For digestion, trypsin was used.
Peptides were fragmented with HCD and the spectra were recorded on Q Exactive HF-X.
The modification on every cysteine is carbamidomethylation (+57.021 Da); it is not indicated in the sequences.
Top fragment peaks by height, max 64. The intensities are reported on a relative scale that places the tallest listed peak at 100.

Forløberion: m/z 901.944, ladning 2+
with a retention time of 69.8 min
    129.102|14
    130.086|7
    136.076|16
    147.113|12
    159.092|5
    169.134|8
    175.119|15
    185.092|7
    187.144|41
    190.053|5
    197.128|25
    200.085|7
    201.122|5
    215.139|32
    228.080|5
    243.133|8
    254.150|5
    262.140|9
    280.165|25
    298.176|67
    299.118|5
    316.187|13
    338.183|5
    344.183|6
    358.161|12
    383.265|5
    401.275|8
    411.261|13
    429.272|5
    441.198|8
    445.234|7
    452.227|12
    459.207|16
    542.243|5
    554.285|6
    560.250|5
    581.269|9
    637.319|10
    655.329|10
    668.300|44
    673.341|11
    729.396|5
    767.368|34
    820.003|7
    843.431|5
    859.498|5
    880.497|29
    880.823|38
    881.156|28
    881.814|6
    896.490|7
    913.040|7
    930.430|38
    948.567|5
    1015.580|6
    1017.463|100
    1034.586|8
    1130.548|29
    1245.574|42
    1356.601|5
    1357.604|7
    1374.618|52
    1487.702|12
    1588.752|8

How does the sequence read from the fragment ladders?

Precursor at m/z 901.944 and 2+, hence neutral mass 1801.873 Da.

Here is the y series, read from the C-terminus and starting from water plus a proton (19.018):
y1 175.119: +156.101 = R
y2 338.183: +163.064 = Y
y3 452.227: +114.044 = N
y4 581.269: +129.042 = E
y5 668.300: +87.031 = S
y6 767.368: +99.068 = V
y7 930.430: +163.062 = Y
y8 1017.463: +87.033 = S
y9 1130.548: +113.085 = L/I
y10 1245.574: +115.026 = D
y11 1374.618: +129.044 = E
y12 1487.702: +113.084 = L/I
y13 1588.752: +101.050 = T
Remaining mass between the last y ion and MH+: 214.13 = a gap that may be L/I + T (this step gives no order)

Here is the b series, read from the N-terminus and starting from a proton (1.007):
b2 215.139: +214.132 = a gap that may be L/I + T (this step gives no order)
b3 316.187: +101.048 = T
b4 429.272: +113.085 = L/I
b6 673.341: +244.069 = a gap that may be D + E, or M(+15.99) + P (this step gives no order)

Together the steps give <gap 214.132>TLEDLSYVSENYR, with each open stretch written as its mass. Mass does not tell L from I, so L stands for either.

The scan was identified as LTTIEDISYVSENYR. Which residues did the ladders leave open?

LT weighs 214.132, for the gap of 214.132.
Peptide mass: 1801.873 Da (calculated).

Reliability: 99%
Matched peaks:
Y immonium	136.076
y1	175.119
a2	187.144
b2-H2O	197.128
internal-IS	201.122
b2	215.139
internal-IE	243.133
b3-H2O	298.176
b3	316.187
y2	338.183
internal-TIE	344.183
internal-IED	358.161
a4	401.275
b4-H2O	411.261
b4	429.272
y3	452.227
internal-TIED	459.207
y4	581.269
b6-H2O	655.329
y5	668.300
b6	673.341
y6	767.368
y7	930.430
y8	1017.463
y9	1130.548
y10	1245.574
y11-H2O	1356.601
y11-H2O isotope	1357.604
y11	1374.618
y12	1487.702
y13	1588.752